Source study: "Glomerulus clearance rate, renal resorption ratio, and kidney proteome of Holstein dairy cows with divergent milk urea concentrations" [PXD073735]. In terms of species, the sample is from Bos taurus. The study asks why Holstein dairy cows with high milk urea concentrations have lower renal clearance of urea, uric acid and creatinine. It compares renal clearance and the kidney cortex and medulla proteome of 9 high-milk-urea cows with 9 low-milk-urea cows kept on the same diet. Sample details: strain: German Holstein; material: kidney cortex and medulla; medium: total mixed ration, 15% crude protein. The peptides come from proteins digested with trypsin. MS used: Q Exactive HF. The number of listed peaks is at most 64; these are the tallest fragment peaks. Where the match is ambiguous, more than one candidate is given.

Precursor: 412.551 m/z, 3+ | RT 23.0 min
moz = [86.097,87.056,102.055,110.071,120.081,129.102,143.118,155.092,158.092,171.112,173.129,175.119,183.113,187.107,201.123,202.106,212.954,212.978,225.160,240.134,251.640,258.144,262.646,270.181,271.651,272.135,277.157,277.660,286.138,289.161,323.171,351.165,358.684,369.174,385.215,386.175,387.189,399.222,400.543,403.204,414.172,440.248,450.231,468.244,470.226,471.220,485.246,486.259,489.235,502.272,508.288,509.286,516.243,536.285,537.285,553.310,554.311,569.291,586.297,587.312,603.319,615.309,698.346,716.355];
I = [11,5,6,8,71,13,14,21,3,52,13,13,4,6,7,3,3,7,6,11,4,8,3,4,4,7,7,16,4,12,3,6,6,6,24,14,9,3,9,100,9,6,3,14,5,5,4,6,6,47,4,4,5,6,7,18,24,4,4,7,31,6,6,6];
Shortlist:
1. EKEVFTVNNR (0.99)
Calculated mass: 1234.6306 Da; Share of listed intensity explained: 55%; Precursor neutral mass: 1234.631 Da
Ions assigned: 87.056 (imm. N); 102.055 (a1); 120.081 (imm. F); 158.092 (y1-NH3); 173.129 (internal TV-CO); 175.119 (y1); 183.113 (internal TV-H2O); 201.123 (internal TV); 202.106 (y3(2+)); 240.134 (b2-H2O); 251.640 (y4(2+)); 258.144 (b2); 272.135 (y2-NH3); 289.161 (y2); 358.684 (b6-H2O(2+)); 369.174 (b3-H2O); 386.175 (y3-NH3); 387.189 (b3); 403.204 (y3); 468.244 (b4-H2O); 485.246 (y4-NH3); 486.259 (b4); 502.272 (y4); 586.297 (y5-NH3); 603.319 (y5); 615.309 (b5-H2O); 716.355 (b6-H2O)